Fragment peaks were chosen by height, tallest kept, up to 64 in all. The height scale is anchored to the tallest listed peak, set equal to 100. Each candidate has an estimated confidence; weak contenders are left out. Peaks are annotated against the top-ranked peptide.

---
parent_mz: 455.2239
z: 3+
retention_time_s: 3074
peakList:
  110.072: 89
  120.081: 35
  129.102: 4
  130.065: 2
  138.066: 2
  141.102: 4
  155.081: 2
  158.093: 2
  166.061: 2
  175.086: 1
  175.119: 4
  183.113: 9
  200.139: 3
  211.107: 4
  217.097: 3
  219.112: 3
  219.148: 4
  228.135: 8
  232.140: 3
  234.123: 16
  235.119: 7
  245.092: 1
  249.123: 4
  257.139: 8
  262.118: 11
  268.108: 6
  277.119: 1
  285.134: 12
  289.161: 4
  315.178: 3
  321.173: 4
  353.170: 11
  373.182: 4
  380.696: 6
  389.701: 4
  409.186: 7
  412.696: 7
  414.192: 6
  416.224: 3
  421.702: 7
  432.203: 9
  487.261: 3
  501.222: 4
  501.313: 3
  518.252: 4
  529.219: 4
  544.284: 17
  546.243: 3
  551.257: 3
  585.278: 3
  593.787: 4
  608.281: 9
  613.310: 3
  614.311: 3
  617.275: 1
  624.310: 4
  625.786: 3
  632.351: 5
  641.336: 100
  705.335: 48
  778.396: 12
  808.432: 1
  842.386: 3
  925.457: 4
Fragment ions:
y1	175.119
y2	232.140
y5	551.257
y6	608.281
y7	705.335
y7++	353.170
y8	842.386
y8++	421.702
y11++	625.786
b2	228.135
y1-NH3	158.093
y3-CH4SO	315.178
y4-CH4SO	416.224
y5-CH4SO	487.261
y6-CH4SO	544.284
y7-CH4SO	641.336
y7-CH4SO++	321.173
y8-CH4SO	778.396
y8-CH4SO++	389.701
y8-H2O++	412.696
y9-CH4SO	925.457
y11-CH4SO++	593.787
y11-NH3++	617.275
b2-NH3	211.107
a2	200.139
int PG	155.081
int NF-CO	234.123
int HP	235.119
int FH-CO	257.139
int NF	262.118
int FH	285.134
int NFF	409.186
int FFH	432.203
int NFFH	546.243
imm. H	110.072
imm. F	120.081
Match: INFFHPGATM[+15.9949]GR, probability 99%
Calculated monoisotopic mass: 1362.6503 Da
Error: -0.3 ppm
Intensity explained: 82%
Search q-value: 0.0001
Organism: Drosophila melanogaster
Neutral mass: 1362.650 Da

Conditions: Organism of origin: Drosophila melanogaster. Enzyme used for proteolysis: trypsin. Instrument: Q Exactive (fragmentation by HCD).